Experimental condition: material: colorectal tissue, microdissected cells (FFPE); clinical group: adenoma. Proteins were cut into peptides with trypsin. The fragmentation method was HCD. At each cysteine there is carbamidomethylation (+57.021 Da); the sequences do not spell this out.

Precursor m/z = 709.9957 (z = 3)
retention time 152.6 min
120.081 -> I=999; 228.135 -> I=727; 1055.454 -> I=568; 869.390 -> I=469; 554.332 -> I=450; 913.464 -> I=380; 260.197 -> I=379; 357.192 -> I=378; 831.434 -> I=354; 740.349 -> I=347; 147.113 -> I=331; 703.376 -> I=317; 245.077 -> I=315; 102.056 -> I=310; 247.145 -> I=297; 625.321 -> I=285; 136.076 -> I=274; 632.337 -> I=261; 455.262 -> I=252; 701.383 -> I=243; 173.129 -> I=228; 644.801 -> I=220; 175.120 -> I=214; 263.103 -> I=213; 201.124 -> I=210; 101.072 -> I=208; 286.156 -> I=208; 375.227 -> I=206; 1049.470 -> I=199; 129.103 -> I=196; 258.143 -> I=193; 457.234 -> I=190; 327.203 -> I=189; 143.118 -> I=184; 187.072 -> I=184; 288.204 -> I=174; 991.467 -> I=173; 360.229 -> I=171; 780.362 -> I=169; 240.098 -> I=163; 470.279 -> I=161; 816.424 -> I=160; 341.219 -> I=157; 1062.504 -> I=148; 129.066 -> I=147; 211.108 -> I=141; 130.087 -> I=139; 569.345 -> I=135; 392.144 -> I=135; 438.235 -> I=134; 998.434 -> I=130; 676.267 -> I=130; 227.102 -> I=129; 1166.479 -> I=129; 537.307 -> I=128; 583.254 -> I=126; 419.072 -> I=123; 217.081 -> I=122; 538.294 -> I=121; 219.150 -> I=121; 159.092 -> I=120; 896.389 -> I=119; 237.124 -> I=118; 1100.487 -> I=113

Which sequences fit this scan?
VQLNVFDEQGEEDSYDLK
Est. probability: 0.99

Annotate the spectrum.
m/z 120.08: Imm-F
m/z 228.14: b2
m/z 1055.45: y9
m/z 869.39: y7
m/z 554.33: b5
m/z 260.20: y2
m/z 740.35: y6
m/z 147.11: y1
m/z 245.08: int(DE)
m/z 102.06: Imm-E
m/z 247.15: int(VF)
m/z 625.32: y5
m/z 136.08: Imm-Y
m/z 455.26: b4
m/z 263.10: int(FD)
m/z 101.07: Imm-Q
m/z 375.23: y3
m/z 129.10: y1-18
m/z 327.20: int(LNV)
m/z 187.07: int(GE)
m/z 816.42: b7
m/z 341.22: b3
m/z 211.11: b2-17
m/z 130.09: y1-17
m/z 392.14: int(FDE)
m/z 438.24: b4-17
m/z 998.43: y8
m/z 1166.48: y10-17
m/z 537.31: b5-17
m/z 583.25: y10-18(2+)
m/z 217.08: int(DE-28)
m/z 538.29: y4
m/z 219.15: int(VF-28)
Probable co-eluting peptide: VWAVLPSSPEACGAASLQER, charge 3, m/z 710.02; its peaks: y1 175.12, b2 286.16, b3 357.19, b5 569.35, y5 632.34, y6 703.38, y8 831.43, y9 991.47, y10 1062.50